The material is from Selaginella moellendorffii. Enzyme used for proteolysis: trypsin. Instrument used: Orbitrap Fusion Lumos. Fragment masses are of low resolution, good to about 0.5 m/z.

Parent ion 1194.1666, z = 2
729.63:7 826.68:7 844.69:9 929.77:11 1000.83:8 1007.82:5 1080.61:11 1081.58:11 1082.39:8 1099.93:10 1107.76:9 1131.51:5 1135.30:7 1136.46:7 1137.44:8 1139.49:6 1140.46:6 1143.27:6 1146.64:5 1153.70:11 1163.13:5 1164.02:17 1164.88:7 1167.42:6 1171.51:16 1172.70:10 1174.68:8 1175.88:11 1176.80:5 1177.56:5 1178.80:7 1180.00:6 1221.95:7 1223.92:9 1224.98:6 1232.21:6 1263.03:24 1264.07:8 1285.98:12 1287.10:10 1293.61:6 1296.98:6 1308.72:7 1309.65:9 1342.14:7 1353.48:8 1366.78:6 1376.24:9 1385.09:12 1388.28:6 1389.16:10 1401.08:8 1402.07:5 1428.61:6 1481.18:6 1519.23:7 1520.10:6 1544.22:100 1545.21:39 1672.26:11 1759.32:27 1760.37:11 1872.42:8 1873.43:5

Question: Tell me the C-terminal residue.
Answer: Residue: arginine (R).

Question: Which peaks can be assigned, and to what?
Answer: 729.63 y7+, 929.77 y9+ +SL, 1000.83 y10+ +A, 1099.93 y11+ +V, 1263.03 y12+ +Y, 1376.24 y13+ +I, 1544.22 y15+ +PA, 1672.26 y16+ +Q, 1759.32 y17+ +S, 1872.42 y18+ +I, 844.69 b8+, 826.68 b8-H2O+, 1264.07 y12+ isotope, 1545.21 y15+ isotope, 1760.37 y17+ isotope, 1873.43 y18+ isotope

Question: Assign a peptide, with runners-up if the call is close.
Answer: LDSTVISQPAIYVASLAAVEALR - 0.98

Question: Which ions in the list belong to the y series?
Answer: y7, y9, y10, y11, y12, y13, y15, y16, y17 and y18.

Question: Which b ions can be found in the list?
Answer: b8.

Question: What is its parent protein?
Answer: Malonyl-CoA:ACP transacylase (MAT) domain-containing protein (SELMODRAFT_186432, D8T8I9), residues 115 to 137; it is shared, with other genes numbering 1.

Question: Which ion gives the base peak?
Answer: m/z 1544.22 represents y15+, namely the last 15 residues (PAIYVASLAAVEALR), charge 1+.